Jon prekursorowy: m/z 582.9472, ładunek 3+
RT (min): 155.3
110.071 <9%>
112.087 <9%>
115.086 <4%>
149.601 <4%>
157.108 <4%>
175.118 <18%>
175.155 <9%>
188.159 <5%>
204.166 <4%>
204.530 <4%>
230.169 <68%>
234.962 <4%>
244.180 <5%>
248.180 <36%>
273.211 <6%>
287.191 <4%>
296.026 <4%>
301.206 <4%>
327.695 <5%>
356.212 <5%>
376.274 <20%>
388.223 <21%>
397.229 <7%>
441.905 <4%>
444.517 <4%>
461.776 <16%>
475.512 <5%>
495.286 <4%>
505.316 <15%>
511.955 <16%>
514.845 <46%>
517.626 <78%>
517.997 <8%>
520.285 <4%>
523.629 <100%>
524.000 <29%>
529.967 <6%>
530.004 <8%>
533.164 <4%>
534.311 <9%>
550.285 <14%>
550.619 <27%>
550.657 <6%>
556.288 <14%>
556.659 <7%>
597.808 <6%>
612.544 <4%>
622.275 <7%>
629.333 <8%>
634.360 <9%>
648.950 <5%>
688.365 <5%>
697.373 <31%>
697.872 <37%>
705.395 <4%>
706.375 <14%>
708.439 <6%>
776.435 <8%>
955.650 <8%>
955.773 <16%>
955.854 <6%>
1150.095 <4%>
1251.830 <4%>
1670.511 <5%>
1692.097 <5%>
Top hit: [+229.1629]-GS[+79.9663]RPPS[+79.9663]AAEEK[+229.1629]
Match confidence: probable, 90%
Modified residues: a TMT 6/10/11-plex tag on the N-terminus, phosphorylation on S2, phosphorylation on S6 and a TMT 6/10/11-plex tag on K11
Chemical formula: C62[13C]8H119N17[15N]2O28P2
Precursor mass error: +2.4 ppm
Share of listed intensity explained: 22%
Cleavages seen: 6 of 10
Taxon: Chlamydomonas reinhardtii
Neutral mass: 1745.820 Da
Annotation: y1 +K[+229.1629] = 376.27 | y2 +E = 505.32 | y3 +E = 634.36 | y4 +A = 705.40 | y5 +A = 776.44 | b1 +[+229.1629]-G = 287.19 | y4-17 = 688.37 | y8-98^2 = 520.29 | b2-98 = 356.21 | precursor-98^3 = 550.29 | imm(R-17) = 112.09 | intact tag = 230.17 | precursor-98^3 iso1 = 550.62

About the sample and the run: Biological source: Chlamydomonas reinhardtii. The study asks how the kinase CDKL5 (LF5) is activated by LF2 and how its loss changes cilia in Chlamydomonas. Purified flagella from wild type and lf5 mutant cells, along with CDKL5 mutant and rescued strains, were compared by TMT-labelled proteomics and phosphoproteomics. Each run holds a TMT mix of several strains. Proteolysis: trypsin. Fragmented by HCD.